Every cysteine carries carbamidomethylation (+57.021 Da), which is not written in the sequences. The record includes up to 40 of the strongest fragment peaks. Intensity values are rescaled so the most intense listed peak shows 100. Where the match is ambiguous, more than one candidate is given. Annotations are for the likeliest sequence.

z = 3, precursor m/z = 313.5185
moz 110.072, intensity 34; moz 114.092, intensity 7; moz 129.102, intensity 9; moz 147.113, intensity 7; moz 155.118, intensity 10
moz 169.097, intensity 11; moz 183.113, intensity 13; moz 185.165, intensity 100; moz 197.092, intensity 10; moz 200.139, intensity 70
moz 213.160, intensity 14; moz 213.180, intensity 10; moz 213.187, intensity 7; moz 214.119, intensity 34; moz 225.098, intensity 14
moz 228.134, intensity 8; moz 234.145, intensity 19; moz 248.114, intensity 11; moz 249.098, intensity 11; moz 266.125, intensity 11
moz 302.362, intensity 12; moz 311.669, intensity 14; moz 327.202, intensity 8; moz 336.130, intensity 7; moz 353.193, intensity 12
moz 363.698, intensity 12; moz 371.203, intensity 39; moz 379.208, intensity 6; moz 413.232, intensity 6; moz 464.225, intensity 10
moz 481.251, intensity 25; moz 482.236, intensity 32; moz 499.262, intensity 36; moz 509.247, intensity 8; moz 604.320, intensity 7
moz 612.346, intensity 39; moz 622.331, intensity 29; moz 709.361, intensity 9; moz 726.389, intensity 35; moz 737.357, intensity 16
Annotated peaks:
- 147.113: y1 +K
- 234.145: y2 +S
- 371.203: y3 +H
- 499.262: y4 +Q
- 612.346: y5 +I
- 726.389: y6 +N
- 363.698: y6^2
- 413.232: y7^2 +V
- 213.160: b2 +LV
- 327.202: b3 +N
- 129.102: y1-18
- 353.193: y3-18
- 481.251: y4-18
- 482.236: y4-17
- 709.361: y6-17
- 185.165: a2
- 200.139: internal-NI-28
- 214.119: internal-VN
- 225.098: internal-HS
- 228.134: internal-NI
- 266.125: internal-QH
- 379.208: internal-IQH
- 110.072: H immonium
Candidate sequences: {"LVNIQHSK": "confident"}
Mods: none
Elemental formula: C41H71N13O12
Calculated mass: 937.5345 Da
Precursor mass error: -0.9 ppm
Share of listed intensity explained: 75%
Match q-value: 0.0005
Protein's organism: Legionella pneumophila
Measured neutral mass: 937.534 Da
Residues whose order the peaks leave open: none

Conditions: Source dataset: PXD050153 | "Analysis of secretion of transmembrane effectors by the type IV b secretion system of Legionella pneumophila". The sample analysed here came from Legionella pneumophila. The proteins underwent trypsin digestion. Tandem mass spectra were obtained on Q Exactive by means of HCD fragmentation.